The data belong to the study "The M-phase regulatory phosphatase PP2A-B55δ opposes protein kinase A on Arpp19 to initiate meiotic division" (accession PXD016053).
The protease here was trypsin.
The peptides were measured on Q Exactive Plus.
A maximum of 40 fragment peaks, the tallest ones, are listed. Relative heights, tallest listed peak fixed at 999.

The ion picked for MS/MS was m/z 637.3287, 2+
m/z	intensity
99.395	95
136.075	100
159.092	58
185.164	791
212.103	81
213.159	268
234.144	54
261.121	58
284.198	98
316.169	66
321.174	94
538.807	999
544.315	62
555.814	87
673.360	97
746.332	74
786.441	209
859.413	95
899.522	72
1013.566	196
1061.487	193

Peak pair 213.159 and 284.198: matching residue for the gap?
The spacing of 71.039 matches alanine (A), whose residue mass is 71.037.

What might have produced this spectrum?
LVAMLFDYSSK, 0.99

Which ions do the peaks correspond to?
imm. Y at 136.075, a2 at 185.164, b2 at 213.159, y2 at 234.144, b3 at 284.198, AML internal at 316.169, y3 at 321.174, y6 at 746.332, y7 at 859.413, y9 at 1061.487

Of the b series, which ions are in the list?
b2 and b3.